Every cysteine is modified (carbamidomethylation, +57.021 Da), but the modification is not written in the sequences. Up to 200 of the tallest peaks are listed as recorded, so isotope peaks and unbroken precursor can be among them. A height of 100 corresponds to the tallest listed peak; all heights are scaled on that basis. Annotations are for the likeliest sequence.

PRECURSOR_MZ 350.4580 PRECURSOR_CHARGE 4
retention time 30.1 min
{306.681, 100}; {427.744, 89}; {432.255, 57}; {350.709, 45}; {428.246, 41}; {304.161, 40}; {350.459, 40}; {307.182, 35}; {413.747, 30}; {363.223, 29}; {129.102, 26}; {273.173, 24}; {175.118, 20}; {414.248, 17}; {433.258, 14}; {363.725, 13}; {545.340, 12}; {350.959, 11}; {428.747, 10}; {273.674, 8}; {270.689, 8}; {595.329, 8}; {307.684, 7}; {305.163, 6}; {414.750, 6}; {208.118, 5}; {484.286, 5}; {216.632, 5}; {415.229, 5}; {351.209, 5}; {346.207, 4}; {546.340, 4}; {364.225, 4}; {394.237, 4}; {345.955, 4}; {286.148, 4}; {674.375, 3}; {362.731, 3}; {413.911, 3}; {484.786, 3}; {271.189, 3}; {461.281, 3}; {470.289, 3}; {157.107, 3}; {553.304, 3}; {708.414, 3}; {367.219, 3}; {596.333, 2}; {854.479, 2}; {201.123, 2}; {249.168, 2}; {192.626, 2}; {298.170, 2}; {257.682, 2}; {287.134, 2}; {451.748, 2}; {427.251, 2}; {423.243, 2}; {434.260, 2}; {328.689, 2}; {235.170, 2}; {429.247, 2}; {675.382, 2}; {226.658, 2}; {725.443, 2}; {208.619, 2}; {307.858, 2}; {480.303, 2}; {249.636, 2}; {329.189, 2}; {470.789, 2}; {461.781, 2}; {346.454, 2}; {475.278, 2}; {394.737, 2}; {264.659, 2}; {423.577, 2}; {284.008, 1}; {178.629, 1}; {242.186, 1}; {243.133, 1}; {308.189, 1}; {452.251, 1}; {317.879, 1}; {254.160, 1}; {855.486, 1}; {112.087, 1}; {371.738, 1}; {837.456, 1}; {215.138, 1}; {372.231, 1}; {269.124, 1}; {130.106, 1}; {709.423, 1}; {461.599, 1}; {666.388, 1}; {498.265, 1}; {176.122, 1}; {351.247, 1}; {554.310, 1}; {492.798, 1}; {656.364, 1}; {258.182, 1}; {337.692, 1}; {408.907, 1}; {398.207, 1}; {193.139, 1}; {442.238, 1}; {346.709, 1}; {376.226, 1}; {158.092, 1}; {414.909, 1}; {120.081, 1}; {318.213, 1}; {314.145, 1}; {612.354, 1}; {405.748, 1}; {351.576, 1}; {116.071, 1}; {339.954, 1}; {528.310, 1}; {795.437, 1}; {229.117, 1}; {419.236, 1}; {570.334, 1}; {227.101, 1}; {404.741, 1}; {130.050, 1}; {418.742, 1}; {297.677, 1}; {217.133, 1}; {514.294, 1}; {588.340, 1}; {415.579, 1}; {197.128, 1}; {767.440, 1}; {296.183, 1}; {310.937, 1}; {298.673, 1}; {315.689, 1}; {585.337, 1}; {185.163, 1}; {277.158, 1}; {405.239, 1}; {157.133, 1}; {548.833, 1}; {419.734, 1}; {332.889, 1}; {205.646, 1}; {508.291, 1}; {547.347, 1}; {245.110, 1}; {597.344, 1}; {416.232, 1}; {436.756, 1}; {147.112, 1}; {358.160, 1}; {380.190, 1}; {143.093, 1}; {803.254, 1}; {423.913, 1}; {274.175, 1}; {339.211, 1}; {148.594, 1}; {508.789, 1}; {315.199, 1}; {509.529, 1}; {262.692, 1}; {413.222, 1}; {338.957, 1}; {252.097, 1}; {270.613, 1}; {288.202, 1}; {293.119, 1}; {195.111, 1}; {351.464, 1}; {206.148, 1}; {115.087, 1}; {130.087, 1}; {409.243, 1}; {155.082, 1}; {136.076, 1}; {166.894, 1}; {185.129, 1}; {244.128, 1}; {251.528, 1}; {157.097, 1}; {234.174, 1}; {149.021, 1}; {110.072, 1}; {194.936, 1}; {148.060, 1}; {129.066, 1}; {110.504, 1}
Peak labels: 175.118 = y1 | 304.161 = y2 | 432.255 = y3 | 216.632 = y3^2 | 545.340 = y4 | 273.173 = y4^2 | 674.375 = y5 | 337.692 = y5^2 | 394.237 = y6^2 | 451.748 = y7^2 | 508.291 = y8^2 | 414.909 = y10^3 | 157.107 = b2^2 | 192.626 = b3^2 | 249.168 = b4^2 | 612.354 = b5 | 306.681 = b5^2 | 725.443 = b6 | 363.223 = b6^2 | 854.479 = b7 | 427.744 = b7^2 | 484.286 = b8^2 | 408.907 = b10^3 | 158.092 = y1-17 | 286.148 = y2-18 | 287.134 = y2-17 | 415.229 = y3-17 | 208.118 = y3-17^2 | 528.310 = y4-17 | 264.659 = y4-17^2 | 656.364 = y5-18 | 328.689 = y5-18^2 | 296.183 = b2-17 | 148.594 = b2-17^2 | 367.219 = b3-17 | 480.303 = b4-17 | 595.329 = b5-17 | 297.677 = b5-18^2 | 298.170 = b5-17^2 | 708.414 = b6-17 | 837.456 = b7-17 | 418.742 = b7-18^2 | 475.278 = b8-18^2 | 345.955 = parent-18^4 | 350.459 = parent^4 | 157.133 = internal AI-28 | 185.129 = internal AI | 201.123 = internal ID-28 | 215.138 = internal LE-28 | 229.117 = internal ID | 242.186 = internal IK | 243.133 = internal LE | 358.160 = internal DLE | 112.087 = immonium R-17 | 176.122 = y1 M+1 | 208.619 = y3-17^2 M+1 | 217.133 = y3^2 M+1 | 273.674 = y4^2 M+1 | 274.175 = y4^2 M+2 | 298.673 = b5-17^2 M+1 | 305.163 = y2 M+1 | 307.182 = b5^2 M+1 | 307.684 = b5^2 M+2 | 308.189 = b5^2 M+3 | 329.189 = y5-18^2 M+1 | 346.207 = parent-18^4 M+1 | 346.454 = parent-18^4 M+2 | 350.709 = parent^4 M+1 | 350.959 = parent^4 M+2 | 351.209 = parent^4 M+3 | 363.725 = b6^2 M+1 | 364.225 = b6^2 M+2 | 394.737 = y6^2 M+1 | 409.243 = b10^3 M+1 | 416.232 = y3-17 M+1 | 428.246 = b7^2 M+1 | 428.747 = b7^2 M+2 | 429.247 = b7^2 M+3 | 433.258 = y3 M+1 | 434.260 = y3 M+2 | 452.251 = y7^2 M+1 | 484.786 = b8^2 M+1 | 508.789 = y8^2 M+1 | 546.340 = y4 M+1 | 547.347 = y4 M+2 | 596.333 = b5-17 M+1 | 675.382 = y5 M+1 | 709.423 = b6-17 M+1 | 855.486 = b7 M+1
Call: RRAIDLEIKER
Confidence in the match: 99%
Also possible: nothing close
Modifications: none
Theoretical neutral mass: 1397.8103 Da
Error: -5.3 ppm
Share of listed intensity explained: 81%
Bonds covered: 10 of 10
Source protein: Nexilin (NEXN, Q0ZGT2)
Neutral mass: 1397.803 Da
Order not shown by the fragments: none

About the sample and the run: Taxon: Homo sapiens. The digesting enzyme was trypsin. Dissociation method: HCD.